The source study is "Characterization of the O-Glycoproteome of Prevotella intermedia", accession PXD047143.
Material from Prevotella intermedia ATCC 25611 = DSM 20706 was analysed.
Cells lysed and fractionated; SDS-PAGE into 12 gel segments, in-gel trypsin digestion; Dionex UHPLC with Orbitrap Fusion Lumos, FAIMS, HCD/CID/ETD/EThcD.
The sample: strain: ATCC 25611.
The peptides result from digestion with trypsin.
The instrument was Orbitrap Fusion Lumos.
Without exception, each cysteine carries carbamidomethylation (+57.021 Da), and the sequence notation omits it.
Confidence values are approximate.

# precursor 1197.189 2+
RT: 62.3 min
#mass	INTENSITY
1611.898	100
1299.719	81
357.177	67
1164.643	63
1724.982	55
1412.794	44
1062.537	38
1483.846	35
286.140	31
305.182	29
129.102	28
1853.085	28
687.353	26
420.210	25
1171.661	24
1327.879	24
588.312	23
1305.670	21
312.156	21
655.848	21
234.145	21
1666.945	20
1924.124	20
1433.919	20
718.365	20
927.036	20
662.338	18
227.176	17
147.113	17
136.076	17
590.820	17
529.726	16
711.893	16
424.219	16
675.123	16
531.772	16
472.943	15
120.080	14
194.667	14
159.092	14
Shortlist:
  ADVAIAKLGAAIGAGLVAIGAGMGIGR [fairly high, 90%]
Mods: none | Elemental formula: C105H185N31O30S | Monoisotopic mass: 2392.3624 Da | Share of listed intensity explained: 46% | Organism: Prevotella intermedia
Fragment ions:
| m/z | ion |
|---|---|
| 718.365 | y8 |
| 1171.661 | y13 |
| 1299.719 | y15 +GA |
| 1412.794 | y16 +I |
| 1483.846 | y17 +A |
| 1611.898 | y19 +GA |
| 1724.982 | y20 +L |
| 1853.085 | y21 +K |
| 927.036 | y21++ |
| 1924.124 | y22 +A |
| 286.140 | b3 +ADV |
| 357.177 | b4 +A |